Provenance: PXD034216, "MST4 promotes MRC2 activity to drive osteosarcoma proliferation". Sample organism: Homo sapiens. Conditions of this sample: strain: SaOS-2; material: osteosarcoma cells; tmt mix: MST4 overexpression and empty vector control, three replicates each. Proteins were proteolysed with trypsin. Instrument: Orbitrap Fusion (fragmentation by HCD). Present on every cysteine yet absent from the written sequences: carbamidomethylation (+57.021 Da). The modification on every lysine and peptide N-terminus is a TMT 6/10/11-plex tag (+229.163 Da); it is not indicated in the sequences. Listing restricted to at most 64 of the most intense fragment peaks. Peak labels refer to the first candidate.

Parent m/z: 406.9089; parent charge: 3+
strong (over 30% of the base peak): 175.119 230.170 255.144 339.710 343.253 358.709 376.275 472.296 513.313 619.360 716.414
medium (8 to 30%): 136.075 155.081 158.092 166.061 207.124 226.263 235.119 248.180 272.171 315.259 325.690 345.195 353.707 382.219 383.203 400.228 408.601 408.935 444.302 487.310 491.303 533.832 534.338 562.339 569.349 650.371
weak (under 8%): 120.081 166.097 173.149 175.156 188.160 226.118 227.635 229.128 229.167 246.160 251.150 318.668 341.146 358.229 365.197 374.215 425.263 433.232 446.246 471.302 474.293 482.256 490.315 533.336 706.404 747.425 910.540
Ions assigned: y1-NH3 158.092 | y1 175.119 | intact tag 230.170 | y2-NH3 255.144 | y2 272.171 | a1 315.259 | y5^2+ 325.690 | b1 343.253 | b4^2+ 353.707 | y6^2+ 374.215 | y3-H2O 382.219 | y3-NH3 383.203 | y3 400.228 | a2 444.302 | b2 472.296 | y4 513.313 | b3 569.349 | y5 650.371 | b4 706.404 | y6 747.425
Best hit: LEPHLQPR - 0.99
Modifications: only the fixed ones
Theoretical neutral mass: 1217.7083 Da
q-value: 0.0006
Precursor neutral mass: 1217.705 Da
Order not shown by the fragments: none